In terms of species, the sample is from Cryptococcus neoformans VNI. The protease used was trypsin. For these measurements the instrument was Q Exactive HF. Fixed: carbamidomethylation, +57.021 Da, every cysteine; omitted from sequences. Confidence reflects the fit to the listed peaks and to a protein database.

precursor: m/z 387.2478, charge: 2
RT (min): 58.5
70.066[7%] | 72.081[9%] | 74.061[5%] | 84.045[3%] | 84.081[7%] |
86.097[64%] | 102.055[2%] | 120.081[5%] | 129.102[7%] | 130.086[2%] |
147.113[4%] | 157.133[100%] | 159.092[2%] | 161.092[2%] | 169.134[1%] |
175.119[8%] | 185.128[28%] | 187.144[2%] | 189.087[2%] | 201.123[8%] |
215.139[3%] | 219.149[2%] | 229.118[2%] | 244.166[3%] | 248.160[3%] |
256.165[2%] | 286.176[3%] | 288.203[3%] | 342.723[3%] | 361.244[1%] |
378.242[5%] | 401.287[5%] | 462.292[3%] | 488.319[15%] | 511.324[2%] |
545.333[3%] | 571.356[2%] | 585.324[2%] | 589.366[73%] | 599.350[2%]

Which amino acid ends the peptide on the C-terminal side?
Arginine, symbol R.

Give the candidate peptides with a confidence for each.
{"AITSLLR": "98%"}

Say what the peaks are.
74.061: immonium T | 86.097: immonium L/I | 157.133: a2 | 161.092: internal TS-28 | 175.119: y1 | 185.128: b2 | 187.144: internal IT-28 | 189.087: internal TS | 201.123: internal SL | 215.139: internal IT | 286.176: b3 | 288.203: y2 | 342.723: y6-18^2+ | 378.242: parent-18^2+ | 401.287: y3 | 488.319: y4 | 571.356: y5-18 | 589.366: y5

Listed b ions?
b2 and b3.

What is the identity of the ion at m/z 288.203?
For m/z 288.203, the assignment is y2: the last 2 residues (LR), charge 1+.

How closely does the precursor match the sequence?
The expected m/z is 387.2476, making the error +0.5 ppm.

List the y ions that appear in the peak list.
y1, y2, y3, y4 and y5.